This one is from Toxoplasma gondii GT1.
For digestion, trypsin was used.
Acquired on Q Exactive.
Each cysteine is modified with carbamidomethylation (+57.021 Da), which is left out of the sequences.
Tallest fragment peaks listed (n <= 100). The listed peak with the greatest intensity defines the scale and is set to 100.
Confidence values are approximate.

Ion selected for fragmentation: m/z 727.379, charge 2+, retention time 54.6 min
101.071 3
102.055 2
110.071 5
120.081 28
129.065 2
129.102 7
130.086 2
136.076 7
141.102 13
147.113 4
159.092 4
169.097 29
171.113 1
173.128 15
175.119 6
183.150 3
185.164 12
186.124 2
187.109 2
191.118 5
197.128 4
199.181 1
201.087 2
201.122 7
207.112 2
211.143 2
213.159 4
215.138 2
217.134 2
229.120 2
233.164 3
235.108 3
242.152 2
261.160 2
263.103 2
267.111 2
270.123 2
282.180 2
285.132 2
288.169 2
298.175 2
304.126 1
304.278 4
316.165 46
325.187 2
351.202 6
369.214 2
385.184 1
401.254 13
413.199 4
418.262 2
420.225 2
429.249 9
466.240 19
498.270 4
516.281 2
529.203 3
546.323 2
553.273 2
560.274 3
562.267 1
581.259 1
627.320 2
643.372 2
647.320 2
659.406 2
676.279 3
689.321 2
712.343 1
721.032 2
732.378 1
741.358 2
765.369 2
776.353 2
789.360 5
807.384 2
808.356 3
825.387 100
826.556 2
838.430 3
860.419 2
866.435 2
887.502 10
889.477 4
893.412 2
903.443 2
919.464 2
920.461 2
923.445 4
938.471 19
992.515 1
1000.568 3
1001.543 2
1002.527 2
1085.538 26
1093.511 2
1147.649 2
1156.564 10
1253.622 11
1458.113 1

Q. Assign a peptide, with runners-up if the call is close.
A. SLPAFLPFDFGSR
Estimated probability: 0.99

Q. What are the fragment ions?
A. 120.081 [immonium F], 141.102 [PA-CO internal], 169.097 [PA internal], 173.128 [a2], 175.119 [y1], 183.150 [LP-CO internal], 201.122 [b2], 211.143 [LP internal], 233.164 [FL-CO internal], 235.108 [FD-CO internal], 261.160 [FL internal], 263.103 [FD internal], 282.180 [LPA internal], 298.175 [b3], 316.165 [PAF internal], 351.202 [b4-H2O], 369.214 [b4], 413.199 [y7^2], 429.249 [LPAF internal], 466.240 [y4], 498.270 [b5-H2O], 516.281 [b5], 581.259 [y5], 627.320 [y11^2], 807.384 [y7-H2O], 808.356 [y7-NH3], 825.387 [y7], 920.461 [y8-H2O], 938.471 [y8], 1085.538 [y9], 1156.564 [y10], 1253.622 [y11]

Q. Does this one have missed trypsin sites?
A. Zero.

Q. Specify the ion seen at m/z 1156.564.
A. The peak at m/z 1156.564 belongs to y10, i.e. the last 10 residues (AFLPFDFGSR), charge 1+.